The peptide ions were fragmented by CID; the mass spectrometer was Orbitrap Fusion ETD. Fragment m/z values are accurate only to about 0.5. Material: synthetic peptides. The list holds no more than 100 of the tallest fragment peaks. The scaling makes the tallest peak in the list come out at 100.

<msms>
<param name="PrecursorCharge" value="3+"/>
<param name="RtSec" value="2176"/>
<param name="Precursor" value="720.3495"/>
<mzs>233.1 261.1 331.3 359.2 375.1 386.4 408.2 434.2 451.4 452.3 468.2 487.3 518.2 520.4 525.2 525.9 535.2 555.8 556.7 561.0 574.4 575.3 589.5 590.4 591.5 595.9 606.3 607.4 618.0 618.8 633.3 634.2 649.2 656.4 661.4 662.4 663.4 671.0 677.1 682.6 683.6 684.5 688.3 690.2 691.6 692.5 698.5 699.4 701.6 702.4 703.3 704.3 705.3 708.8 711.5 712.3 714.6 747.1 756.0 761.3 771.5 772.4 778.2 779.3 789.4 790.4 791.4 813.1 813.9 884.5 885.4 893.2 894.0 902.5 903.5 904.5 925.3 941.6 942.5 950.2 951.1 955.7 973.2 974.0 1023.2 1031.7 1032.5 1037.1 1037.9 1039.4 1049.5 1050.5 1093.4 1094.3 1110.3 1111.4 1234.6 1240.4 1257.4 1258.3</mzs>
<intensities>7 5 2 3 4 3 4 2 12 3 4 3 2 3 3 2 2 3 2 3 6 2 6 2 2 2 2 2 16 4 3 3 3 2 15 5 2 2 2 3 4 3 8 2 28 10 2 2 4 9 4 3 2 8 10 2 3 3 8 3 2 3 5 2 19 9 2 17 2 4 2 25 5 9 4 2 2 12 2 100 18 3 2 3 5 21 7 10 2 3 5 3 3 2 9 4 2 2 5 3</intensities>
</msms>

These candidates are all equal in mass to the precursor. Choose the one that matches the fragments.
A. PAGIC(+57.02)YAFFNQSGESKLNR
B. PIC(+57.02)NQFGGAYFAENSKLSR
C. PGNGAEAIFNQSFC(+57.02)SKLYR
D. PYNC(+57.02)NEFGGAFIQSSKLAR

Answer: D, PYNC(+57.02)NEFGGAFIQSSKLAR.

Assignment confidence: 0.99
What each peak is:
359.2 y3
487.3 y4
574.4 y5
661.4 y6
789.4 y7
902.5 y8
1049.5 y9
561.0 y10++
589.5 y11++
1234.6 y12
618.0 y12++
691.6 y13++
756.0 y14++
813.1 y15++
893.2 y16++
950.2 y17++
1031.7 y18++
261.1 b2
375.1 b3
535.2 b4
649.2 b5
778.2 b6
925.3 b7
1039.4 b9
1110.3 b10
772.4 y7-NH3
518.2 b4-NH3
233.1 a2
575.3 y5 isotope
662.4 y6 isotope
779.3 b6 isotope
790.4 y7 isotope
903.5 y8 isotope
1050.5 y9 isotope
1111.4 b10 isotope